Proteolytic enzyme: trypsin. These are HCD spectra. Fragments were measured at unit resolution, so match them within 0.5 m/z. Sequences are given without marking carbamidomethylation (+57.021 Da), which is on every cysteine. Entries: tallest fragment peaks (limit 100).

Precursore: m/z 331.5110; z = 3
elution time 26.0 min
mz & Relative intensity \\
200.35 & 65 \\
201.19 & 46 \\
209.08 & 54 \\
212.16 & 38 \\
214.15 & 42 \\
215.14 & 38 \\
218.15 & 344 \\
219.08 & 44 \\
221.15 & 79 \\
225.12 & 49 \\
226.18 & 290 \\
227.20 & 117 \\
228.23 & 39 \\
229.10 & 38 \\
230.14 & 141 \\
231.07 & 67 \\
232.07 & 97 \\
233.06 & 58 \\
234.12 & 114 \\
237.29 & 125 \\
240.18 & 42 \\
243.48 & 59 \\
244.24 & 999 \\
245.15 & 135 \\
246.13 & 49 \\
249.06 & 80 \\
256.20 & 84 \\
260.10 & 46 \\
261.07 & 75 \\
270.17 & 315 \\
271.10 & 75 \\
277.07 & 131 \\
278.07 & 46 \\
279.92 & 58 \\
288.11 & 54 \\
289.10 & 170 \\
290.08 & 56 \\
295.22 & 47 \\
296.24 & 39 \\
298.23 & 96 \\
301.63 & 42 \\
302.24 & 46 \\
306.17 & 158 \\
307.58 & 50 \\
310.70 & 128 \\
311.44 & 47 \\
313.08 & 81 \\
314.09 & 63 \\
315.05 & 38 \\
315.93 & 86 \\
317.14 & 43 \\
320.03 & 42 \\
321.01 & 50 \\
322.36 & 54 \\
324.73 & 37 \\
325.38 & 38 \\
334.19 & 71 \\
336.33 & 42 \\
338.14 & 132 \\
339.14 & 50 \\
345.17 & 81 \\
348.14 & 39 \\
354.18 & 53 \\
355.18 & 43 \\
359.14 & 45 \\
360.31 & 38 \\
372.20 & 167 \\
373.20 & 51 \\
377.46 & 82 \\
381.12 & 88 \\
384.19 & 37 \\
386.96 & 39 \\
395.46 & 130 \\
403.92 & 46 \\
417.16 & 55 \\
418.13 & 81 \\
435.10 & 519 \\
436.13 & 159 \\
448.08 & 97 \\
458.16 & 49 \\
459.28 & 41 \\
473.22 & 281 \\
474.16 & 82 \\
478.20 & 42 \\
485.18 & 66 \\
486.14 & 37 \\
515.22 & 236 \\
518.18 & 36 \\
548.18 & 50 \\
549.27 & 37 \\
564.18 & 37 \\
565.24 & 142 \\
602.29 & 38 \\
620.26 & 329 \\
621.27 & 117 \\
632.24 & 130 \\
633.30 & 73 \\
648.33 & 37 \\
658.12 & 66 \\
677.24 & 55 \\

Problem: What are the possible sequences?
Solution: GEWFTKPK
Reliability: 0.99

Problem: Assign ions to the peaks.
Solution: 244.24 (y2); 372.20 (y3); 473.22 (y4); 237.29 (y4 2+); 620.26 (y5); 310.70 (y5 2+); 226.18 (y2-H2O); 345.17 (a3); 474.16 (y4 isotope)